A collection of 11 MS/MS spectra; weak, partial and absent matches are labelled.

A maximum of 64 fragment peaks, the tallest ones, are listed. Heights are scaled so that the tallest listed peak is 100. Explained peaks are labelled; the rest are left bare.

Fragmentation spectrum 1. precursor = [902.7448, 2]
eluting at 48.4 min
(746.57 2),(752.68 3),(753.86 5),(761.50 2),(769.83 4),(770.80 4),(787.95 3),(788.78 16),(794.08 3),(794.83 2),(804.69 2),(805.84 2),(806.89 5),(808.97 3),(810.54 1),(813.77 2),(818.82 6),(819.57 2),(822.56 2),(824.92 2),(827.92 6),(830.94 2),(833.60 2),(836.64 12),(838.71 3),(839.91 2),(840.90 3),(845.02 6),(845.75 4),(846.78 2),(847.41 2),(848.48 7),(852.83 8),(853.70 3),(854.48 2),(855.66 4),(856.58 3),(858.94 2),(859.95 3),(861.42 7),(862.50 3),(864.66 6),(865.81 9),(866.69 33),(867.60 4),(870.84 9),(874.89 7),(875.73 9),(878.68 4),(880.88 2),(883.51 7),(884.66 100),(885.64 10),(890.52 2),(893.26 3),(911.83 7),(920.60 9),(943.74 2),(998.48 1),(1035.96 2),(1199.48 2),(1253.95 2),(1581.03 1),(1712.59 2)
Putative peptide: unknown
Measured neutral mass: 1803.475 Da

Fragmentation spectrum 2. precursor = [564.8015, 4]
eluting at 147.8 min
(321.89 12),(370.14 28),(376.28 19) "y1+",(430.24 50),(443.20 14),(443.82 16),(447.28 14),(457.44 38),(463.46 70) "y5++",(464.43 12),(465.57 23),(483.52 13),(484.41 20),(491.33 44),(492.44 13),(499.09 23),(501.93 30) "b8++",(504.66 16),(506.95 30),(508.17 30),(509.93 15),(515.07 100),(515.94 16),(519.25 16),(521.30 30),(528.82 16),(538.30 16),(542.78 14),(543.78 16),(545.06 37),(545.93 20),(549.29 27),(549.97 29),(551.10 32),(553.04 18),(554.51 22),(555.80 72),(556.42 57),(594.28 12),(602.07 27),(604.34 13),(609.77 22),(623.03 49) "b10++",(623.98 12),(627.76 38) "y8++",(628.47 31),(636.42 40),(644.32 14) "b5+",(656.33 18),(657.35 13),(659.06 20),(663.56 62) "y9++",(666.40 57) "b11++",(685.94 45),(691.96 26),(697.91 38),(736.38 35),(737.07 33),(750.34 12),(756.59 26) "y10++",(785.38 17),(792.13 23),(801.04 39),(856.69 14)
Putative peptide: (tmt)-SGAQATWAELSWPHEK(tmt)
Certainty: moderate
Lower-ranked matches: nothing close
Measured neutral mass: 2255.177 Da

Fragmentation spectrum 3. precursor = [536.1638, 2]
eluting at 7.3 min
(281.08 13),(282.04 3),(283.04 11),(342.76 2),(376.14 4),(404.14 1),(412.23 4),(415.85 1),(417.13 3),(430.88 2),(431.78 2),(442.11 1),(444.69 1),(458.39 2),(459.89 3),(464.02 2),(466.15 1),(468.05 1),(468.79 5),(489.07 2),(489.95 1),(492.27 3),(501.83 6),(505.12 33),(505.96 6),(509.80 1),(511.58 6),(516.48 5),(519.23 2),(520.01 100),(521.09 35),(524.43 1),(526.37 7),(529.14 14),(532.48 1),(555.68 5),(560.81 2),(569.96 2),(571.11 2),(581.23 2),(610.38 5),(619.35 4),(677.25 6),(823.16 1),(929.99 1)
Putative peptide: not identified
Measured neutral mass: 1070.313 Da

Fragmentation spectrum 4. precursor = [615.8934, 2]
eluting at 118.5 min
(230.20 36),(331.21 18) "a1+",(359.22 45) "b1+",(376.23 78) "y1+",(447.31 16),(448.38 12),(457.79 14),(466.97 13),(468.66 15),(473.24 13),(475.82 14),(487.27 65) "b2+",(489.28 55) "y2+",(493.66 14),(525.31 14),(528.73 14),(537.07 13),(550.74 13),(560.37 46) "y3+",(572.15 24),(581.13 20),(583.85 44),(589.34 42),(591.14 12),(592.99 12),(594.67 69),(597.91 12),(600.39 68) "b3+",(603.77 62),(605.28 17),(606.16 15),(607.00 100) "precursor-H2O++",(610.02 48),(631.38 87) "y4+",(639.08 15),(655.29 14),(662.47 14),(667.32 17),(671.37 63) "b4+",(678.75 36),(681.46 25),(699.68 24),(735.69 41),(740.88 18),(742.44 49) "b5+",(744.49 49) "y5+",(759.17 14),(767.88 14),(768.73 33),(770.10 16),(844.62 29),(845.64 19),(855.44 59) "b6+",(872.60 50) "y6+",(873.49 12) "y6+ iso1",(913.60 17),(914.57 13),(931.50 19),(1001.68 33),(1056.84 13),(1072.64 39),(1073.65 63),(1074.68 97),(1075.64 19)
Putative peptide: (tmt)-EQLAALK(tmt)
Certainty: strong
Lower-ranked matches: nothing close
Modifications: a TMT 6/10/11-plex tag on the N-terminus and a TMT 6/10/11-plex tag on K7; Precursor error: -2.2 ppm; Matched intensity: 41%; Bonds covered: 6 of 6; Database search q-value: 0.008; Measured neutral mass: 1229.772 Da

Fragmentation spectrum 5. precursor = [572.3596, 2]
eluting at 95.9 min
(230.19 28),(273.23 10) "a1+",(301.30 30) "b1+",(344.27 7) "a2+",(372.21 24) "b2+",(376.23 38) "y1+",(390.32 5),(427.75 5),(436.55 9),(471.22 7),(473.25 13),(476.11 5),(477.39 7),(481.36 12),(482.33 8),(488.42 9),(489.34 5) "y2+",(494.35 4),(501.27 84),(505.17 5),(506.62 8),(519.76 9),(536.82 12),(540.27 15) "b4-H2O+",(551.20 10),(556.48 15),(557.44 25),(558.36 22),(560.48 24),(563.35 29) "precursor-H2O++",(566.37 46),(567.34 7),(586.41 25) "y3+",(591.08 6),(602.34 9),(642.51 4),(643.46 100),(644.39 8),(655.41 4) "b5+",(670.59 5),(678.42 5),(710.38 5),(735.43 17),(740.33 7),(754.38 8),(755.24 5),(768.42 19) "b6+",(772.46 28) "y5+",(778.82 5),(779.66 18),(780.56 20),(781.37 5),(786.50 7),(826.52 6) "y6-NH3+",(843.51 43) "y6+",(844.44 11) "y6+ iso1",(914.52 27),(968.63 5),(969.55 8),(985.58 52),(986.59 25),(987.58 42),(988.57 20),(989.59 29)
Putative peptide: (tmt)-AAGEPIK(tmt)
Certainty: weak
Lower-ranked matches: (tmt)-AAEGPIK(tmt) - very weak
Two adjacent residues could be the other way round.
Measured neutral mass: 1142.705 Da

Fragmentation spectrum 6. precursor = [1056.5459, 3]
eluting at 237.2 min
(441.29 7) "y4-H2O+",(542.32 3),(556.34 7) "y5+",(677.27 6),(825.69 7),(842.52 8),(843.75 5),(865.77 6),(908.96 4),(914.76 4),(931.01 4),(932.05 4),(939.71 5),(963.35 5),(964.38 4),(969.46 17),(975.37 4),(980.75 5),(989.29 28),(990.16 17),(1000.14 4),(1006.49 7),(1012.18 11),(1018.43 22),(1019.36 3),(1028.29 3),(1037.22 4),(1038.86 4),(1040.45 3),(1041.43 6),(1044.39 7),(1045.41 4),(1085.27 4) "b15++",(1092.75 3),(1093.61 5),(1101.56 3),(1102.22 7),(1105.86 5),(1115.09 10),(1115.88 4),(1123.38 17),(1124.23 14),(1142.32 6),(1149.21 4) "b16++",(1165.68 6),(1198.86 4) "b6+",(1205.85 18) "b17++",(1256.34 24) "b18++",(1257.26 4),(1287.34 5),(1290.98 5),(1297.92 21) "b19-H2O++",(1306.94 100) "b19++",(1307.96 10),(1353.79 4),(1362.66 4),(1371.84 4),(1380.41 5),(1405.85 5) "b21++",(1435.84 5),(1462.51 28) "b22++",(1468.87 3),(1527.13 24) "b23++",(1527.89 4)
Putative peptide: (tmt)-FTDK(tmt)FTGLWESGPEDQLTTPTLEP
Certainty: strong
Lower-ranked matches: nothing close
Modifications: a TMT 6/10/11-plex tag on the N-terminus and a TMT 6/10/11-plex tag on K4; Precursor error: +1.3 ppm; Matched intensity: 41%; Bonds covered: 9 of 23; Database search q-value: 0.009; Measured neutral mass: 3166.616 Da

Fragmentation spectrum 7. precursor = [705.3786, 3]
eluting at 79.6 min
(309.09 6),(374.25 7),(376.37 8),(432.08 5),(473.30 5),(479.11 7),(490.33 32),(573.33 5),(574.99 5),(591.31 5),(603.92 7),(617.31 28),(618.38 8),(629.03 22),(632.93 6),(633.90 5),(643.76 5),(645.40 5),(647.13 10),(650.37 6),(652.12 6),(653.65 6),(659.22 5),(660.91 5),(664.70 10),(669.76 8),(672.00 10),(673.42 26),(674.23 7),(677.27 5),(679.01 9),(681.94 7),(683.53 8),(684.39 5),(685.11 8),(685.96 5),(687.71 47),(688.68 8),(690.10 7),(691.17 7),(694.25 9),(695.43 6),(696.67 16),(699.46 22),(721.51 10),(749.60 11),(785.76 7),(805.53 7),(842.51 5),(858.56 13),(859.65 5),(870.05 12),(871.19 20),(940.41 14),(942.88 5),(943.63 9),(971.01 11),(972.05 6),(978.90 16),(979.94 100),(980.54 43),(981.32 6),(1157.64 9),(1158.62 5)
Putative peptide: unassigned
Measured neutral mass: 2113.114 Da

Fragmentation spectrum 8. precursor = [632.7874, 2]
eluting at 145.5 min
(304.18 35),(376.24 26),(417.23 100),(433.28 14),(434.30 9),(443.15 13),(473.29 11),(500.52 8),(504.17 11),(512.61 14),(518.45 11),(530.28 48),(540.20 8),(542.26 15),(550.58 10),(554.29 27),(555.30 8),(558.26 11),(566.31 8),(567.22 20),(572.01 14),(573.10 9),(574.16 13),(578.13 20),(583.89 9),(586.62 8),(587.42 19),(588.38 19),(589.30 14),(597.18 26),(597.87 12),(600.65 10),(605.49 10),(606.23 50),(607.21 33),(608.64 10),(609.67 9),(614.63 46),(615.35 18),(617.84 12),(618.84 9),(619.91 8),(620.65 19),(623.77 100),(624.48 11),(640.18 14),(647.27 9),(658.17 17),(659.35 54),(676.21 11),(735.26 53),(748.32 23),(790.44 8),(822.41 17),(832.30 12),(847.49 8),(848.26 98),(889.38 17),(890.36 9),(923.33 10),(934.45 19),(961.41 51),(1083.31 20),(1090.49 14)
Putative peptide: unknown
Measured neutral mass: 1263.560 Da

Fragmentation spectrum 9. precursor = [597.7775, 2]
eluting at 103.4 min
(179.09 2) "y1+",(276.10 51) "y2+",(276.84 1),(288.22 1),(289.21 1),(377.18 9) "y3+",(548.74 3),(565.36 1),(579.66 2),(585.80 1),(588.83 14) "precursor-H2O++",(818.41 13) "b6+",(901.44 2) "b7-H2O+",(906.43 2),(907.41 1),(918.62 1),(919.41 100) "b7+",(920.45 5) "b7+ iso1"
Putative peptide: (tmt)-TDASDVTPC(cam)
Certainty: moderate
Lower-ranked matches: nothing close
Measured neutral mass: 1193.540 Da

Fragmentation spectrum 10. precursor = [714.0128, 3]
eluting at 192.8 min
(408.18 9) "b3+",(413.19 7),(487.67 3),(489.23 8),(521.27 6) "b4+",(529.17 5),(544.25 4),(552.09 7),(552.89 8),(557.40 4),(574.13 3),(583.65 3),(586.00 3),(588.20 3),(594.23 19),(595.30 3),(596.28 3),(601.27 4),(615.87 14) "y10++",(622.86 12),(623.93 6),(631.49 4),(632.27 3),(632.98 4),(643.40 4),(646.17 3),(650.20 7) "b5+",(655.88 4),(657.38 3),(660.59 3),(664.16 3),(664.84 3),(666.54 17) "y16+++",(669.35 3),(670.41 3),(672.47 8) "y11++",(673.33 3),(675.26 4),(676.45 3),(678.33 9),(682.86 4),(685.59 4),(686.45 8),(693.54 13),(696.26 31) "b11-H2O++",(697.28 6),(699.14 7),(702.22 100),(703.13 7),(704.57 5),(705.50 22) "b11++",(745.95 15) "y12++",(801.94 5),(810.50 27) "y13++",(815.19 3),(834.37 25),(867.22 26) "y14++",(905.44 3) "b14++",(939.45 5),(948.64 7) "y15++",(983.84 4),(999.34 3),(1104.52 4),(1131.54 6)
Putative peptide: (ac)-TTYLEFIQQNEERDGVR
Certainty: very strong
Lower-ranked matches: nothing close
Modifications: acetylation on the N-terminus; Precursor error: -3.1 ppm; Matched intensity: 34%; Bonds covered: 9 of 16; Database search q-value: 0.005; Measured neutral mass: 2139.017 Da

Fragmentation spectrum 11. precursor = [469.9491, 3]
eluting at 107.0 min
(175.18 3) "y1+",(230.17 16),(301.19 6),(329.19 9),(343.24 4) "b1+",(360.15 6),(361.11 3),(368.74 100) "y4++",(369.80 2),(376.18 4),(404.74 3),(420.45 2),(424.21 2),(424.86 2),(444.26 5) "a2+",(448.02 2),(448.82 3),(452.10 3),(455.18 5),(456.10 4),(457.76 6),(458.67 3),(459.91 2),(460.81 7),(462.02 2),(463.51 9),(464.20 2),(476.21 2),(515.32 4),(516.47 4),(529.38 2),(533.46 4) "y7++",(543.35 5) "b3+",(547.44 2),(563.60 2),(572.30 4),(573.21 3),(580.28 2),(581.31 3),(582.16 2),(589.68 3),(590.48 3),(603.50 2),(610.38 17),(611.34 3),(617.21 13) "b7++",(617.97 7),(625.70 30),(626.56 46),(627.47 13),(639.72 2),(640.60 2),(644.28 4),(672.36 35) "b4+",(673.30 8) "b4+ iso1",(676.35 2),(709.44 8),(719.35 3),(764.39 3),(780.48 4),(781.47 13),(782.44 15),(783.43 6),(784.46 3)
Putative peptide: (tmt)-LEAEFGK(tmt)R
Certainty: weak
Lower-ranked matches: nothing close
Measured neutral mass: 1406.825 Da

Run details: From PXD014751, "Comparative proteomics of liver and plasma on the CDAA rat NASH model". Derived from Rattus norvegicus. The proteins underwent trypsin digestion. Fragment spectra were generated by CID and measured on Orbitrap Fusion Lumos. Expect fragment mass errors of up to 0.5 m/z.